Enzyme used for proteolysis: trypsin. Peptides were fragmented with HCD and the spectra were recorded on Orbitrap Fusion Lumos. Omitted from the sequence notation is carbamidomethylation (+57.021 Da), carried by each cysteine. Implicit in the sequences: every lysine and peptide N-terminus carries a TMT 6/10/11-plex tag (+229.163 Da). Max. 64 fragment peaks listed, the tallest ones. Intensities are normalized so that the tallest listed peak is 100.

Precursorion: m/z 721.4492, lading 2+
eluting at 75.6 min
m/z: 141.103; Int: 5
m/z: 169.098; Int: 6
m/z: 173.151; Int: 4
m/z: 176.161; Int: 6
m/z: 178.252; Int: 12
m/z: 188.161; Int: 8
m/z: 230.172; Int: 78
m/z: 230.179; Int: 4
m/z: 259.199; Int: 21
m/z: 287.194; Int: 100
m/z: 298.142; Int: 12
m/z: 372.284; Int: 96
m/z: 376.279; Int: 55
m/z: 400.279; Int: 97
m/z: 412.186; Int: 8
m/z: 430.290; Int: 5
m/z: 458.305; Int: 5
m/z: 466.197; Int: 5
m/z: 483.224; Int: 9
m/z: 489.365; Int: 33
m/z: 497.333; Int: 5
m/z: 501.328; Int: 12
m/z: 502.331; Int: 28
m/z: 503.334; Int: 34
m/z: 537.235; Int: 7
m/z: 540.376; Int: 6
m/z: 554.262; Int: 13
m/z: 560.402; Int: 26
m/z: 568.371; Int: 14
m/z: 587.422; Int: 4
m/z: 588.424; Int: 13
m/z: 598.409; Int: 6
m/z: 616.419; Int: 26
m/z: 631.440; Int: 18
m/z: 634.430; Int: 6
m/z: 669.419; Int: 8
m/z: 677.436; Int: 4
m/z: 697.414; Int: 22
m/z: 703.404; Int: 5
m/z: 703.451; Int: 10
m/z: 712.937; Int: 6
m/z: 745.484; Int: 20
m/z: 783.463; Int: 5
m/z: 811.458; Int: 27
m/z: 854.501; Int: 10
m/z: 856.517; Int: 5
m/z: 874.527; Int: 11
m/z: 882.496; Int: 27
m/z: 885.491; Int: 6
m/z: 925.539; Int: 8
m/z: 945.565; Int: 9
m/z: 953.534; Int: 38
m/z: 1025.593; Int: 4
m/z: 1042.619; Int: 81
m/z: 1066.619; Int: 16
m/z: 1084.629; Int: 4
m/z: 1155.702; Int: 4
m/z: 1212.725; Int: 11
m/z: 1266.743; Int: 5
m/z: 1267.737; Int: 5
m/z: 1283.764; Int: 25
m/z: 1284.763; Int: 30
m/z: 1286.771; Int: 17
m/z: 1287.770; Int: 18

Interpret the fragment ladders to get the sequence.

The precursor is at m/z 721.4492, its charge is 2+, and its neutral mass is 1440.884 Da.

The y ions, taken from the C-terminus, build up from water plus a proton (19.018):
y1 376.279: +357.261 = K(+229.16)
y2 489.365: +113.086 = L/I
y3 560.402: +71.037 = A
y4 631.440: +71.038 = A
y5 745.484: +114.044 = N
y6 874.527: +129.043 = E
y7 945.565: +71.038 = A
y8 1042.619: +97.054 = P
y9 1155.702: +113.083 = L/I
Remaining mass between the last y ion and MH+: 286.19 = G with the terminal +229.16

The b series goes from the N-terminus, and its starting value is a proton (1.007):
b1 287.194: +286.187 = G with the terminal +229.16
b2 400.279: +113.085 = L/I
b3 497.333: +97.054 = P
b4 568.371: +71.038 = A
b5 697.414: +129.043 = E
b6 811.458: +114.044 = N
b7 882.496: +71.038 = A
b8 953.534: +71.038 = A
b9 1066.619: +113.085 = L/I
Delta (MH+ - H2O - last b): 357.26 = K(+229.16)

The peptide comes out as GLPAENAAIK, calculated mass 1440.871 Da. The mass differences alone cannot distinguish L from I.

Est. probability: 99%
Peak identities: PA-CO internal 141.103 | PA internal 169.098 | intact tag 230.172 | a1+ 259.199 | b1+ 287.194 | PAE internal 298.142 | a2+ 372.284 | y1+ 376.279 | b2+ 400.279 | PAEN internal 412.186 | PAENA internal 483.224 | y2+ 489.365 | b3+ 497.333 | a4+ 540.376 | PAENAA internal 554.262 | y3+ 560.402 | b4+ 568.371 | y4+ 631.440 | a5+ 669.419 | b5+ 697.414 | parent-NH3++ 712.937 | y5+ 745.484 | a6+ 783.463 | b6+ 811.458 | a7+ 854.501 | y6-H2O+ 856.517 | y6+ 874.527 | b7+ 882.496 | a8+ 925.539 | y7+ 945.565 | b8+ 953.534 | y8-NH3+ 1025.593 | y8+ 1042.619 | b9+ 1066.619 | y9+ 1155.702